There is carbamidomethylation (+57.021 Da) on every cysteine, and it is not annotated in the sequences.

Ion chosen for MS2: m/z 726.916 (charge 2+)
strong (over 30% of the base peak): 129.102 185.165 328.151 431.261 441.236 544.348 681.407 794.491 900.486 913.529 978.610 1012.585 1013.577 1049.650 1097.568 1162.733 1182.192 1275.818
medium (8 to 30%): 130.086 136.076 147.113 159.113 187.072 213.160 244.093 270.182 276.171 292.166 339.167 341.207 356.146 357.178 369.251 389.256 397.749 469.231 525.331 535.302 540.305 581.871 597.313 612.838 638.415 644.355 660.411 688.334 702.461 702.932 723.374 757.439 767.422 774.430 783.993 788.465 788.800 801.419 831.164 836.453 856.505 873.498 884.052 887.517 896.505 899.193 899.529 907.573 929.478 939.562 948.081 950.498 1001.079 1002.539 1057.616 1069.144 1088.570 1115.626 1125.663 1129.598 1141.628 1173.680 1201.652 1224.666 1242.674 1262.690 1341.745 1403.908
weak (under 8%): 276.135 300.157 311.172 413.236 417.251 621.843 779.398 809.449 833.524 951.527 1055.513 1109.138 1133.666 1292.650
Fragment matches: 129.102: y1-H2O | 913.529: y8 | 328.151: b3 | 441.236: b4 | 757.439: y6 | 147.113: y1 | 540.305: b5 | 856.505: y7 | 130.086: y1-NH3 | 276.171: y2-H2O | 896.505: y8-NH3 | 644.355: y5 | 300.157: a3
Putative peptide: [Formyl]-IGELVGVLVNHFK (confidence 0.90)
PTMs: formylation on the N-terminus
Molecular formula: C68H109N17O18
Calculated mass: 1451.8137 Da
Cleavages seen: 7 of 12
Order not shown by the fragments: I1-E3, V9-F12

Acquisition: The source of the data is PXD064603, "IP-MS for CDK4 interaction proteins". Sample from Homo sapiens. The sample: strain: HEK-293T; material: cells; genotype: Flag-CDK4 overexpression; treatment: anti-Flag immunoprecipitation; time: 48 h after transfection; extract: Flag M2-agarose pull-down, SDS-PAGE. The digest was prepared with trypsin. Tandem mass spectra were obtained on Orbitrap Fusion Lumos by means of HCD fragmentation.